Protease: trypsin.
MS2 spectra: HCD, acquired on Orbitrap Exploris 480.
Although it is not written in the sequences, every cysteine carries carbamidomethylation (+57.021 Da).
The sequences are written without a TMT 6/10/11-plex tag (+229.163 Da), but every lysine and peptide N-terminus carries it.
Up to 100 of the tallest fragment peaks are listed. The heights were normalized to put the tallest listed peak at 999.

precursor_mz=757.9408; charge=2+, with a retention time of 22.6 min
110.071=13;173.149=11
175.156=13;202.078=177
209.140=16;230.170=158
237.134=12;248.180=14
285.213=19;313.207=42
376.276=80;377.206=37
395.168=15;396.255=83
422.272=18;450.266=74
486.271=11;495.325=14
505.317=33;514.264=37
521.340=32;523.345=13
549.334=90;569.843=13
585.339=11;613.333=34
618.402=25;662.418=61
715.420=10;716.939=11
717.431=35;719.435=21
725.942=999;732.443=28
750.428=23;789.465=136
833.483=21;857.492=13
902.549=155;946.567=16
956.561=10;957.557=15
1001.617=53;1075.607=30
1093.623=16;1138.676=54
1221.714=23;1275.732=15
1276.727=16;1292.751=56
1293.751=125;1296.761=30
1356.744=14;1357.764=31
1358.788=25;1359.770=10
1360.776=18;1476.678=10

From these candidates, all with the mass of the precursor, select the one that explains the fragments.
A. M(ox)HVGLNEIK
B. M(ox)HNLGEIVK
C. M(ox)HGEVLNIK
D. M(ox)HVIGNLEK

D - M(ox)HVIGNLEK. The number of matched b and y ions is 10 for A, 6 for B, 6 for C and 12 for D.

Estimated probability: 0.99
Identified fragments: 110.071: immonium H | 230.170: whole tag | 376.276: y1 | 377.206: b1 | 450.266: b2-CH4SO | 486.271: a2 | 505.317: y2 | 514.264: b2 | 549.334: b3-CH4SO | 569.843: y8++ | 585.339: a3 | 613.333: b3 | 618.402: y3 | 662.418: b4-CH4SO | 715.420: y4-NH3 | 719.435: b5-CH4SO | 725.942: parent-CH4SO++ | 732.443: y4 | 789.465: y5 | 833.483: b6-CH4SO | 902.549: y6 | 946.567: b7-CH4SO | 1001.617: y7 | 1075.607: b8-CH4SO | 1138.676: y8